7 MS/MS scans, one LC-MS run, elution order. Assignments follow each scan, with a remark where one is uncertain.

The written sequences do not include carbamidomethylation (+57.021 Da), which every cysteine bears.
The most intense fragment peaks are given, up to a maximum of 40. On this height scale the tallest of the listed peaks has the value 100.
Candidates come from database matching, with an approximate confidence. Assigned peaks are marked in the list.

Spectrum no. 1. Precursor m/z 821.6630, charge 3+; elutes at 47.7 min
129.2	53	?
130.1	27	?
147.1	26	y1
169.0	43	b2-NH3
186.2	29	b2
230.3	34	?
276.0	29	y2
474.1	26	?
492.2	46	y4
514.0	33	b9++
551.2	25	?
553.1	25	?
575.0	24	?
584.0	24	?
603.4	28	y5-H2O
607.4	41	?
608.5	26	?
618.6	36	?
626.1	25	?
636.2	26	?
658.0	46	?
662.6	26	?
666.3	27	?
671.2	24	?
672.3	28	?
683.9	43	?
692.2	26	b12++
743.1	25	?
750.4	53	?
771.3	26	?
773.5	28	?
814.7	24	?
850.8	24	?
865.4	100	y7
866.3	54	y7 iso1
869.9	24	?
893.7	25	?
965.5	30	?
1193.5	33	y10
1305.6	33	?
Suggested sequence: ANSTKS[+79.9663]ENNDQNDVDEESEEK isolated at M+1 (confidence 0.40); alternatively ANS[+79.9663]TKSENNDQNDVDEESEEK isolated at M+1 (confidence 0.35); alternatively ANST[+79.9663]KSENNDQNDVDEESEEK isolated at M+1 (confidence 0.25)
Positional isomers that this scan does not fully resolve.
Measured neutral mass: 2461.967 Da (M+1 peak)

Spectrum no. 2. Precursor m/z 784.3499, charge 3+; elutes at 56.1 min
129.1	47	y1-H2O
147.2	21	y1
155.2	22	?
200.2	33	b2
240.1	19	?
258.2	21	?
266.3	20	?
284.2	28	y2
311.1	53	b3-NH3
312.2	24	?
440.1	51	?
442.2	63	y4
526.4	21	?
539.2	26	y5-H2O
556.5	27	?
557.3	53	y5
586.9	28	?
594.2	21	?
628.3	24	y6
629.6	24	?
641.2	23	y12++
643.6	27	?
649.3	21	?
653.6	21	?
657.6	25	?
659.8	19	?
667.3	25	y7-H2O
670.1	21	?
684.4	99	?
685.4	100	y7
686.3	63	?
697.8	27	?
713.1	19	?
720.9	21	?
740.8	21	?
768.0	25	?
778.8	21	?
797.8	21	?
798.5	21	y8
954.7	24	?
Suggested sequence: QAQELEKNES[+79.9663]SDNIGAN[+0.9840]TGHK (confidence 0.85)
Measured neutral mass: 2350.028 Da

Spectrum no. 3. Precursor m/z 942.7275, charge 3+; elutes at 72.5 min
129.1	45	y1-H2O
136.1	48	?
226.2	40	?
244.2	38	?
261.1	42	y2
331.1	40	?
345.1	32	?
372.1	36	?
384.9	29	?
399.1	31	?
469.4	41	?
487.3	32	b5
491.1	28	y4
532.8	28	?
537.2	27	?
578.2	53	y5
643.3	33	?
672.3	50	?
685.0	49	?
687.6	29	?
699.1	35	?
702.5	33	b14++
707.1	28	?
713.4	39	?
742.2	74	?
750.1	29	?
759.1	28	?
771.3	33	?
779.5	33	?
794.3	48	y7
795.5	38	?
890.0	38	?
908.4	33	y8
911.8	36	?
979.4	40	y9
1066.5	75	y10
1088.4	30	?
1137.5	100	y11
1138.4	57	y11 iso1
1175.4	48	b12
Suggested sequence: SN[+0.9840]GVQDDGGDNDNDATIASANSESTENK (confidence 0.70); alternatively SNGVQ[+0.9840]DDGGDNDNDATIASANSESTENK (confidence 0.05)
Positional isomers that this scan does not fully resolve.
Measured neutral mass: 2825.161 Da

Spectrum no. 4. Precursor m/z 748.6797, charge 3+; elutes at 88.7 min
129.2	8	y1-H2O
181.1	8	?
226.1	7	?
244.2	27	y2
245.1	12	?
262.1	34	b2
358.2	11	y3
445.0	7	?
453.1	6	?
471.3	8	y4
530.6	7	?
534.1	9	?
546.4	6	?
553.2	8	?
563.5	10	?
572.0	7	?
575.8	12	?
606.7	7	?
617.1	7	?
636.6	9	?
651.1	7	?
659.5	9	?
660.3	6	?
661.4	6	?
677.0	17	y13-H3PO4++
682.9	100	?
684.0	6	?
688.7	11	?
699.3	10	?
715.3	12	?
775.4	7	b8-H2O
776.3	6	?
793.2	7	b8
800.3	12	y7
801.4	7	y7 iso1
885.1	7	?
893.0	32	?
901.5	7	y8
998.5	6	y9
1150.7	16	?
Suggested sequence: NM[+15.9949]TNSAASLATS[+79.9663]PTSNQLNPK isolated at M+1 (confidence 0.75); alternatively NM[+15.9949]TNSAASLAT[+79.9663]SPTSNQLNPK isolated at M+1 (confidence 0.10)
Positional isomers that this scan does not fully resolve.
Measured neutral mass: 2243.017 Da (M+1 peak)

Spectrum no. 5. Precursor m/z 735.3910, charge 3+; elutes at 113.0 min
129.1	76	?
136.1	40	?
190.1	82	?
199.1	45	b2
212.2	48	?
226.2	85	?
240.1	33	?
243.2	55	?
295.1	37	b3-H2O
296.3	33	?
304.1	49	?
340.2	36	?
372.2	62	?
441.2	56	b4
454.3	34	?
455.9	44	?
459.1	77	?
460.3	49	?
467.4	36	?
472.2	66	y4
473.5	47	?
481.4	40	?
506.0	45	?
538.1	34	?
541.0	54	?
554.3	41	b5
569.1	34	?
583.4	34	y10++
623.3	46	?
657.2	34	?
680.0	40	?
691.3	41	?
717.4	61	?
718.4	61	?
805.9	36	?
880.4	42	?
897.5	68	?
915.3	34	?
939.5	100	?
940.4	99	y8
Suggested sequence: TPNQIIELEKPSTLS[+79.9663]PLSR isolated at M+1 (confidence 0.80); alternatively TPNQIIELEKPSTLSPLS[+79.9663]R isolated at M+1 (confidence 0.05)
Positional isomers that this scan does not fully resolve.
Measured neutral mass: 2203.151 Da (M+1 peak)

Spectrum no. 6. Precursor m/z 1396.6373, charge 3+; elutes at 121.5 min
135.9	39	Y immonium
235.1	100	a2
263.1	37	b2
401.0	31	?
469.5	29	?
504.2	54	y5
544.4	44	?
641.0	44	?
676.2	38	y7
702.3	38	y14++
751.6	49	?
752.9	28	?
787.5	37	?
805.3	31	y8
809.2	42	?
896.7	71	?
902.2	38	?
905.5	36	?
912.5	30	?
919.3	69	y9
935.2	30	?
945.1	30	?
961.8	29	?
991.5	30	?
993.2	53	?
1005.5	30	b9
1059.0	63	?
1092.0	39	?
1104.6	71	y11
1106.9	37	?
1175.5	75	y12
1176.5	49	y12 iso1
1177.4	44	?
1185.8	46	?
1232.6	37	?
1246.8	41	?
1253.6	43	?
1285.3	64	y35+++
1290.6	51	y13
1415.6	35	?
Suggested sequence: VYAPPGYEQYARPQDELEDLNAS[+79.9663]PLDANANEATAGSNR isolated at M+1 (confidence 0.85)
Measured neutral mass: 4186.890 Da (M+1 peak)

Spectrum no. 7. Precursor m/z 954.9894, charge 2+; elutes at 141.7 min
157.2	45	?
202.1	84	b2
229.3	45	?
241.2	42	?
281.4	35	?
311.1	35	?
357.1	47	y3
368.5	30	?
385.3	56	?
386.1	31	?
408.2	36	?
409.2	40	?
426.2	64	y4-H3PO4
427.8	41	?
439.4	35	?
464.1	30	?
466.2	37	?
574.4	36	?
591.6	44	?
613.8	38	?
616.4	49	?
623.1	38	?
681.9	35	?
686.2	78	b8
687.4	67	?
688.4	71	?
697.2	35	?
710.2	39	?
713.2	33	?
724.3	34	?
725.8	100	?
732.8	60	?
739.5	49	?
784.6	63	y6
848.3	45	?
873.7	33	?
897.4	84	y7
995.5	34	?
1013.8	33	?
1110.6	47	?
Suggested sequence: SNVGAGSLLDPLPYS[+79.9663]PLK isolated at M+1 (confidence 0.30); alternatively SNVGAGSLLDPLPY[+79.9663]SPLK isolated at M+1 (confidence 0.25)
Positional isomers that this scan does not fully resolve.
Measured neutral mass: 1907.964 Da (M+1 peak)

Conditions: Organism(s): Saccharomyces cerevisiae. The peptides result from digestion with trypsin. The experiment used Orbitrap Fusion Lumos as its mass spectrometer. Fragments were measured at unit resolution, so match them within 0.5 m/z.